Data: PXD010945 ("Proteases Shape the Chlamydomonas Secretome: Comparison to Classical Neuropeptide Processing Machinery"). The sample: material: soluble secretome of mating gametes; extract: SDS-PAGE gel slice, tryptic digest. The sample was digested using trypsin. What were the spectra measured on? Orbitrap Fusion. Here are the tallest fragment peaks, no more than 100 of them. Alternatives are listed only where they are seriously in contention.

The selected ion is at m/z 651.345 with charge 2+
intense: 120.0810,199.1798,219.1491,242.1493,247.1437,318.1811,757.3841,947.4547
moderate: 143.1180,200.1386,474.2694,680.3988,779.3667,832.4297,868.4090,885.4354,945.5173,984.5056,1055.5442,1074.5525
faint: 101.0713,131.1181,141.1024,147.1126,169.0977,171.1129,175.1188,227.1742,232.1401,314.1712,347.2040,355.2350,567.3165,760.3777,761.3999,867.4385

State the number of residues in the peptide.
Length: 12 residues.

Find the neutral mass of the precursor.
Applying (m/z − 1.00728) × 2 yields 1300.675 Da.

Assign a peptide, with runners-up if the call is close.
FVAVQPADLEGR
Match probability: 99%

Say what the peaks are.
175.1188 -> y1, 232.1401 -> y2, 474.2694 -> y4, 757.3841 -> y7, 885.4354 -> y8, 984.5056 -> y9, 1055.5442 -> y10, 247.1437 -> b2, 318.1811 -> b3, 867.4385 -> y8-H2O, 868.4090 -> y8-NH3, 219.1491 -> a2, 141.1024 -> int. PA-CO, 143.1180 -> int. VA-CO, 169.0977 -> int. PA, 171.1129 -> int. VA, 101.0713 -> imm Q, 120.0810 -> imm F

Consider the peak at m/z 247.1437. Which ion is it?
That peak, m/z 247.1437, is b2: the first 2 residues (FV), charge 1+.